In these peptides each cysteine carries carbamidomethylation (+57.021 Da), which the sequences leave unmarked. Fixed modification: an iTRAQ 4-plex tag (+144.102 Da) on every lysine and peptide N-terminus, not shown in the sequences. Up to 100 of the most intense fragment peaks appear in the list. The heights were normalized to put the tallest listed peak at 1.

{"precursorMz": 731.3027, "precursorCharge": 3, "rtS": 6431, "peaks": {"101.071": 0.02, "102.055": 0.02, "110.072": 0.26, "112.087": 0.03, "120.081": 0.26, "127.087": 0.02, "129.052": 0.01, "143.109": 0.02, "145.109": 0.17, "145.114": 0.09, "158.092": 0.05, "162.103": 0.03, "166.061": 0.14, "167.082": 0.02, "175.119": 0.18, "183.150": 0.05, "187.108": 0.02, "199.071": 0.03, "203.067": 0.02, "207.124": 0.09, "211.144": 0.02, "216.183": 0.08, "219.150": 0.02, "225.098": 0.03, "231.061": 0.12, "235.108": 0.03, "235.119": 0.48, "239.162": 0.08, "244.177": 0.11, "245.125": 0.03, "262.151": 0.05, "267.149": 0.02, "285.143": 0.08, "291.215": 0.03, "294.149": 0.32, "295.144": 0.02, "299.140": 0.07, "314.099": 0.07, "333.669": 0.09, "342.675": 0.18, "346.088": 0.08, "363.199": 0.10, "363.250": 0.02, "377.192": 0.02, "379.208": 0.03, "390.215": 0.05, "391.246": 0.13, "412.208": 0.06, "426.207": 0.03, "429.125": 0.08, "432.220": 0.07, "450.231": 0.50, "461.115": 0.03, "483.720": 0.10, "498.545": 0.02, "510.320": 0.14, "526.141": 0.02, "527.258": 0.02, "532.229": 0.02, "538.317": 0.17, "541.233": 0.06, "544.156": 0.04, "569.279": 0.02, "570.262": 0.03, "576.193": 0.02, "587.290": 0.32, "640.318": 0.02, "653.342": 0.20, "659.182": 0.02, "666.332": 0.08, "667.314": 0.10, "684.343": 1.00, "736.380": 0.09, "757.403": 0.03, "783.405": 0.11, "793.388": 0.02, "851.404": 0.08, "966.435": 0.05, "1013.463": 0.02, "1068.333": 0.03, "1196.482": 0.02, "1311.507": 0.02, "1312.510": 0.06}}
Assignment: VFFDT(+79.97)DDDDDVPHSTSR
Probability: 0.99
PTMs: phosphorylation on T5; Theoretical neutral mass: 2190.8865 Da; Precursor error: -0.1 ppm; Share of listed intensity explained: 80%; Protein: E3 ubiquitin-protein ligase Praja-1 (Pja1, O55176); Location: 227-243; Organism: Mus musculus; Order not shown by the fragments: T5-D8
Annotation: 175.12 (y1) | 262.15 (y2) | 363.20 (y3) | 450.23 (y4) | 587.29 (y5) | 294.15 (y5^2+) | 684.34 (y6) | 342.68 (y6^2+) | 783.41 (y7) | 1013.46 (y9) | 244.18 (b1) | 391.25 (b2) | 538.32 (b3) | 653.34 (b4) | 158.09 (y1-NH3) | 245.13 (y2-NH3) | 432.22 (y4-H2O) | 569.28 (y5-H2O) | 570.26 (y5-NH3) | 285.14 (y5-H2O^2+) | 666.33 (y6-H2O) | 667.31 (y6-NH3) | 333.67 (y6-H2O^2+) | 736.38 (b5-H3PO4) | 851.40 (b6-H3PO4) | 966.44 (b7-H3PO4) | 1196.48 (b9-H3PO4) | 1311.51 (b10-H3PO4) | 216.18 (a1) | 363.25 (a2) | 510.32 (a3) | 203.07 (int. DD-CO) | 207.12 (int. PH-CO) | 225.10 (int. HS) | 231.06 (int. DD) | 235.12 (int. PH) | 267.15 (int. FF-CO) | 295.14 (int. FF) | 346.09 (int. DDD) | 461.12 (int. DDDD) | 110.07 (imm(H)) | 112.09 (imm(R-NH3)) | 120.08 (imm(F)) | 145.11 (cleaved tag)

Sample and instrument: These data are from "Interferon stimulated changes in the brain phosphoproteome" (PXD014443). Species: Mus musculus. Experimental condition: material: primary astrocytes; extract: singly phosphorylated peptides; fraction: 2. Protease for the digest: trypsin. Data were collected on Q Exactive.